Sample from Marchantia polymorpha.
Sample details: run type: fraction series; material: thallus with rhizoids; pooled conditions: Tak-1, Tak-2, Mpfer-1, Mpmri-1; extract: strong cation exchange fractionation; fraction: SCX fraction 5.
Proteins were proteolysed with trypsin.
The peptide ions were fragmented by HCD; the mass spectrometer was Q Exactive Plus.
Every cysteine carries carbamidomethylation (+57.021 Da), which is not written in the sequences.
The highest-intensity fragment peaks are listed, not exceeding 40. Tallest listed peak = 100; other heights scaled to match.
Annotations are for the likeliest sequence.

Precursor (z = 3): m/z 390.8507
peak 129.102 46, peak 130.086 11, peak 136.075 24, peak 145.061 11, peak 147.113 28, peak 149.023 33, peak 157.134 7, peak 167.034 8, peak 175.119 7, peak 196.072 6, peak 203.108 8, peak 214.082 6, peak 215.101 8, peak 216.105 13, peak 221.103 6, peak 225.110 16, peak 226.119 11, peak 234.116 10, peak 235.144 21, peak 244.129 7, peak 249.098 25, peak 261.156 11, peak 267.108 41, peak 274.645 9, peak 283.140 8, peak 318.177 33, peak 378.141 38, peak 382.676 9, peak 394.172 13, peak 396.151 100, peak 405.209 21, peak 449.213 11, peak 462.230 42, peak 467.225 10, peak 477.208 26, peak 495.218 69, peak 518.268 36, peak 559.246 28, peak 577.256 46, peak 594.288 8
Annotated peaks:
147.113 y1
261.156 y2
318.177 y3
405.209 y4
203.108 y4 2+
462.230 y5
577.256 y6
267.108 b2
396.151 b3
495.218 b4
594.288 b5
129.102 y1-H2O
130.086 y1-NH3
244.129 y2-NH3
559.246 y6-H2O
249.098 b2-H2O
378.141 b3-H2O
477.208 b4-H2O
467.225 a4
145.061 internal-GS
215.101 internal-VD
Likeliest peptide: EHEVVDGSGNK
Est. probability: 99%
Runners-up: none
Mods: none
Elemental formula: C47H75N15O20
Share of listed intensity explained: 71%
Cleavages seen: 9 of 10
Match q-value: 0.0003
Source protein: Clu domain-containing protein (Mp_6g08800, A0AAF6BQ08)
Residues: 674-684
Taxon: Marchantia polymorpha
Measured neutral mass: 1169.530 Da